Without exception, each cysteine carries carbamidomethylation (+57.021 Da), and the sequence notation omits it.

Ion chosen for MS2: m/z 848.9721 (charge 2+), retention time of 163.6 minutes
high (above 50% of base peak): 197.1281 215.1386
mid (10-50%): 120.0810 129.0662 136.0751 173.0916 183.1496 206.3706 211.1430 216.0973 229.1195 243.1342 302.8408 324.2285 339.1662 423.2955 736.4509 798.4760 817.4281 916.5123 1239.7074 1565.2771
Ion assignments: y7+ at 817.4281, y8+ at 916.5123, y11+ at 1239.7074, b2+ at 243.1342, b3-H2O+ at 339.1662, a2+ at 215.1386, PLL internal at 324.2285, PLLV internal at 423.2955
What it could be:
1. EINTPLLVLEAELDK, fairly high
PTMs: none
Bond coverage: 4 of 14
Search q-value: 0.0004
Source protein: Lysophospholipase L2 (pldB, B4F1Y7)
Protein's organism: Proteus mirabilis
Observed mass: 1695.930 Da
Residues whose order the peaks leave open: E1-I2, N3-T4, P5-L7, L9-K15

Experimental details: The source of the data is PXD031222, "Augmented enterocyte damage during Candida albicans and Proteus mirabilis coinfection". The study covers Candida albicans and Proteus mirabilis HI4320. Conditions of this sample: strain: HI4320; medium: KBM cell culture medium; treatment: none (unconditioned medium); time: 5 h. Protease: trypsin. MS/MS acquired on Q Exactive HF.